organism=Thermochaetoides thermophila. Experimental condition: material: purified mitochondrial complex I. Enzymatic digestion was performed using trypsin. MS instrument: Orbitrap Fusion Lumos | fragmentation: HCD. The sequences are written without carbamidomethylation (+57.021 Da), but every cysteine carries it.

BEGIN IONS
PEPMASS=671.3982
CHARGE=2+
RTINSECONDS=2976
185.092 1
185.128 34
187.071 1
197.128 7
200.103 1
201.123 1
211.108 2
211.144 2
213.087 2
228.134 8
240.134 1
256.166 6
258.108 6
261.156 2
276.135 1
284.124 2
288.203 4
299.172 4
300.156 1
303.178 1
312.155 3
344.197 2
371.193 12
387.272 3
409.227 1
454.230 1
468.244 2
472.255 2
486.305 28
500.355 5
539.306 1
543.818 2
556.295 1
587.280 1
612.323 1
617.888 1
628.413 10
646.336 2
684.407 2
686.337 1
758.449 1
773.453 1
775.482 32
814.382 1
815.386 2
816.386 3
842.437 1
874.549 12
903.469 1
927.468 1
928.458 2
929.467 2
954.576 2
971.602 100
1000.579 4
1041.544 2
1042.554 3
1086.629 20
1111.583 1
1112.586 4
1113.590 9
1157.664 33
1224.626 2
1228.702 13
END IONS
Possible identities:
  IAADPVFQLVLR (prob. 0.99)
Chemical formula: C63H104N16O16
Calculated mass: 1340.7816 Da
Explained intensity: 82%
Backbone bonds with an ion: 10 of 11
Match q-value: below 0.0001
From protein: Citrate synthase (CTHT_0010810, G0S0Q0)
Residues: 377-388
Residues the ladder does not order: L11-R12
Assigned peaks: 185.09 (internal DP-CO); 185.13 (b2); 187.07 (internal AD); 197.13 (internal PV); 213.09 (internal DP); 256.17 (b3); 258.11 (internal AAD); 276.14 (internal FQ); 284.12 (internal ADP); 288.20 (y2); 312.16 (internal DPV); 344.20 (internal PVF); 371.19 (b4); 387.27 (y3); 468.24 (b5); 472.26 (internal PVFQ); 486.31 (y8^2); 500.36 (y4); 543.82 (y9^2); 628.41 (y5); 684.41 (internal PVFQLV); 758.45 (y6-NH3); 775.48 (y6); 842.44 (b8); 874.55 (y7); 954.58 (y8-NH3); 971.60 (y8); 1086.63 (y9); 1157.66 (y10); 1228.70 (y11)